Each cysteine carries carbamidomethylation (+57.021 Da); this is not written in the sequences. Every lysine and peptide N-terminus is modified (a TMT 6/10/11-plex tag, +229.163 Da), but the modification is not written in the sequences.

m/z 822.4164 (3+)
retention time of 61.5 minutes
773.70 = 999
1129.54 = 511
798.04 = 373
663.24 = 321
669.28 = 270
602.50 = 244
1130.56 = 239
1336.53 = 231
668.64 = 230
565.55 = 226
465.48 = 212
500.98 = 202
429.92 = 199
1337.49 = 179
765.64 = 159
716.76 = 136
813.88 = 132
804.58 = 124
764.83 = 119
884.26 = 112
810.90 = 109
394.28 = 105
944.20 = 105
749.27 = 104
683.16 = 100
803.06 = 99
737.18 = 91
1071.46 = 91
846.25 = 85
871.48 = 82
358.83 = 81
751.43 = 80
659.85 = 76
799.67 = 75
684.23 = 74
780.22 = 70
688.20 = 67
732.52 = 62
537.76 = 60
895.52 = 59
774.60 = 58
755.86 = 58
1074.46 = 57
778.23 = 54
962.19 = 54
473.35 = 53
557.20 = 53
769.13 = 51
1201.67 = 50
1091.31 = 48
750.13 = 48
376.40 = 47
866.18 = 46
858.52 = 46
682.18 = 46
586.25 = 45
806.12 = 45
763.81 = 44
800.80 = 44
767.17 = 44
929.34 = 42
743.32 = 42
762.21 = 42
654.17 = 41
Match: TAATAAAAAAEPPAPPPPPPPEED 0.90
Modifications: only the fixed ones
Formula: C107[13C]4H170N25[15N]O37
Monoisotopic mass: 2464.2325 Da
Backbone bonds with an ion: 11 of 23
Protein match: Retinoblastoma-associated protein (RB1, P06400)
Location: 9-32
Order taken from the database: T1-A3, T4-A6, P12-A14, P20-D24
Fragment ions: 358.83 is b6^2+; 394.28 is b7^2+; 429.92 is b8^2+; 473.35 is b3; 500.98 is b10^2+; 586.25 is y5; 683.16 is y6; 762.21 is y7-H2O; 780.22 is y7; 858.52 is b8; 929.34 is b9; 1071.46 is y10; 1129.54 is b11; 1130.56 is b11 iso1; 1336.53 is y13; 1337.49 is y13 iso1

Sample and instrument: The origin of the sample is Homo sapiens. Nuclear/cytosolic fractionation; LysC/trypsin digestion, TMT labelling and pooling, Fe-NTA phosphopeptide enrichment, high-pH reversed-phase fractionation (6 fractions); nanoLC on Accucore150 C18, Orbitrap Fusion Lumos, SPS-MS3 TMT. Recorded for this sample: strain: HEK293T; material: cells; extract: phosphopeptide enrichment (Fe-NTA); fraction: 4. The protease here was trypsin. Spectra were acquired by CID fragmentation; the instrument was Orbitrap Fusion Lumos. Fragment m/z values are accurate only to about 0.5.